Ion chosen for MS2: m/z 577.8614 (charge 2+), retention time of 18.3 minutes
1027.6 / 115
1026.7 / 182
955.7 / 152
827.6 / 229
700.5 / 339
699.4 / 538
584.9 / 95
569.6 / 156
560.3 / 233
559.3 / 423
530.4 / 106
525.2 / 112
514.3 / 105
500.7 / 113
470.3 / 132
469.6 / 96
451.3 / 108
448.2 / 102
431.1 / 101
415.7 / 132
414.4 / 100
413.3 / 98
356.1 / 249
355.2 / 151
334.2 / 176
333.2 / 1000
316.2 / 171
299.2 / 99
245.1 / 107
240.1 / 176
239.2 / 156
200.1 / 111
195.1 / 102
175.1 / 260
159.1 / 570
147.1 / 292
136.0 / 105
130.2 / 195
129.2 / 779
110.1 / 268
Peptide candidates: {"KAQKPWLKR": 0.99}
Modifications: none | Bond coverage: 5 of 8 | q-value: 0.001 | Protein: Protein kinase C and casein kinase II substrate protein 3 (Pacsin3, Q99JB8) | Position in protein: 138-146 | Protein's organism: Mus musculus | Precursor neutral mass: 1153.708 Da
Fragment ions: y1 (175.1); y5 (699.4); y6 (827.6); y6++ (414.4); y7 (955.7); y8 (1026.7); b2 (200.1); immonium W (159.1); y8 iso1 (1027.6)

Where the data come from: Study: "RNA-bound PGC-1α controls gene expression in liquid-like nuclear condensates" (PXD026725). The analysed material came from Mus musculus. Enzyme used for proteolysis: trypsin. Expect fragment mass errors of up to 0.5 m/z.